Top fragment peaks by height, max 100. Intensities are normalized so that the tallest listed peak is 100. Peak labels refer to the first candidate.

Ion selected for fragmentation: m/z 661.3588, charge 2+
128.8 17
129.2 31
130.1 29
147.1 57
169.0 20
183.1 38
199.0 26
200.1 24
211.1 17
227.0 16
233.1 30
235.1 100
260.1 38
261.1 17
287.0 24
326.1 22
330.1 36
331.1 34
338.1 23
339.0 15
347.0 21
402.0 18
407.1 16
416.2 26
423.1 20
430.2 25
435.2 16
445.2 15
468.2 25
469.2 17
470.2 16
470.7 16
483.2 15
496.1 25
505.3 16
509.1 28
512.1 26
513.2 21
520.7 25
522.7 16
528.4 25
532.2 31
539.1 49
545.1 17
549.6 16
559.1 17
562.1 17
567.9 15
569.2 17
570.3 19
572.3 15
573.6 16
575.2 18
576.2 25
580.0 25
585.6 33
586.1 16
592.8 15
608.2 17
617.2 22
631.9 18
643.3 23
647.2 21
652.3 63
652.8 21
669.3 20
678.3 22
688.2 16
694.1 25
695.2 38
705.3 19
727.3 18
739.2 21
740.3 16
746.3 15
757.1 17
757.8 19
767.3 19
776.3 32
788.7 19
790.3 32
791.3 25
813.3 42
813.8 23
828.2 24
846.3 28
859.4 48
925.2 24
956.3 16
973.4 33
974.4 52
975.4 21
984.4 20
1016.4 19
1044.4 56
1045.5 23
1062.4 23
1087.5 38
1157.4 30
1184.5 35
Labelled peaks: 147.1 y1, 235.1 b2, 260.1 y2, 330.1 b3-H2O, 435.2 a4, 445.2 y4, 576.2 b5, 592.8 y11 2+, 617.2 y6, 652.3 precursor-H2O 2+, 705.3 b6, 746.3 y7, 776.3 b7, 859.4 y8, 973.4 b9-H2O, 974.4 y9, 975.4 y9 isotope, 1044.4 b10-H2O, 1062.4 b10, 1087.5 y10, 1184.5 y11
Candidate sequences:
- HPLDLEATNALK, secure, 99%
PTMs: none; Chemical formula: C58H96N16O19; Theoretical neutral mass: 1320.7038 Da; Bond coverage: 10 of 11; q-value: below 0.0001; Source protein: Peptidase M48, Ste24p (Tery_1907, Q114B2); Protein's organism: Trichodesmium erythraeum; Residues the ladder does not order: N9-A10

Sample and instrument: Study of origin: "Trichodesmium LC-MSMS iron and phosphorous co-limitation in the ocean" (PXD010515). Derived from Trichodesmium erythraeum IMS101. Conditions of this sample: strain: IMS101. The protease here was trypsin. Acquisition instrument: Orbitrap Fusion. Fragments were measured at unit resolution, so match them within 0.5 m/z.